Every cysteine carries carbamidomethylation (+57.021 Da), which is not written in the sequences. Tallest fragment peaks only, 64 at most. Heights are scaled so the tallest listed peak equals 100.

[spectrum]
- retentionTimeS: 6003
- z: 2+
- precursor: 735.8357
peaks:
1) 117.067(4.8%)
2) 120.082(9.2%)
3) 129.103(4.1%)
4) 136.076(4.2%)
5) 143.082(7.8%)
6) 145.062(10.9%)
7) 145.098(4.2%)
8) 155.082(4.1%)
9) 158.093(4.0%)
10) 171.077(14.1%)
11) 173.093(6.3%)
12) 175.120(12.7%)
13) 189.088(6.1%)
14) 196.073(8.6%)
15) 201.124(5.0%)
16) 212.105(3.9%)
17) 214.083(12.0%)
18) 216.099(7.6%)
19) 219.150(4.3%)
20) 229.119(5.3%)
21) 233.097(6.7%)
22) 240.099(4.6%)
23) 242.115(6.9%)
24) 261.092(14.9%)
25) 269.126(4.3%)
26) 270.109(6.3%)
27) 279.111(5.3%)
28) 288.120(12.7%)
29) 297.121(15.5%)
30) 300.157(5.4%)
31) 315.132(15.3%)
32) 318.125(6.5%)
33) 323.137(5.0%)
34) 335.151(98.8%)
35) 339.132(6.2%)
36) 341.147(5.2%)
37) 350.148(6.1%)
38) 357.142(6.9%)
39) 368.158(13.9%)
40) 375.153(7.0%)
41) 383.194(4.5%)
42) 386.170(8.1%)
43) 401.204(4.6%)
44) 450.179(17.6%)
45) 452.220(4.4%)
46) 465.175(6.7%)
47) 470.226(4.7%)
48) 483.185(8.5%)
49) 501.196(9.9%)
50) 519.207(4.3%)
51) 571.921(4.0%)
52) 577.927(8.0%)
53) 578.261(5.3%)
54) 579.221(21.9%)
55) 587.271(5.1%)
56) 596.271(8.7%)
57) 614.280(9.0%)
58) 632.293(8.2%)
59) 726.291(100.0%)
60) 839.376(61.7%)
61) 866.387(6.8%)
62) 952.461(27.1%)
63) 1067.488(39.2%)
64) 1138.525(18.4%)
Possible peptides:
1. GSSTAN(+0.98)LIFEDCR, probability 99%
Formula: C60H95N17O24S; Theoretical neutral mass: 1469.6457 Da; Precursor error: +7.6 ppm; Bonds covered: 10 of 12; Species: Homo sapiens; Precursor neutral mass: 1469.657 Da; Order not shown by the fragments: G1-S2, S3-T4
Peak annotations: a2+ = 117.07, imm(F) = 120.08, b2+ = 145.06, internal TA-CO = 145.10, internal TA-H2O = 155.08, y1-NH3+ = 158.09, internal ST-H2O = 171.08, internal TA = 173.09, y1+ = 175.12, internal ST = 189.09, internal N(+0.98)L-CO = 201.12, b3-H2O+ = 214.08, internal N(+0.98)L = 229.12, internal TAN(+0.98)-H2O = 270.11, internal TAN(+0.98) = 288.12, internal AN(+0.98)L = 300.16, b4-H2O+ = 315.13, y2-NH3+ = 318.13, y2+ = 335.15, internal STAN(+0.98) = 375.15, b5-H2O+ = 386.17, internal TAN(+0.98)L = 401.20, y3+ = 450.18, b6-H2O+ = 501.20, b6+ = 519.21, y4+ = 579.22, b7-H2O+ = 614.28, b7+ = 632.29, y5+ = 726.29, y6+ = 839.38, y7+ = 952.46, y8+ = 1067.49, y9+ = 1138.53

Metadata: The specimen is from Homo sapiens. Sample conditions: method: Q Exactive, LC-MS/MS. Protein cleavage by trypsin. The fragmentation method was HCD.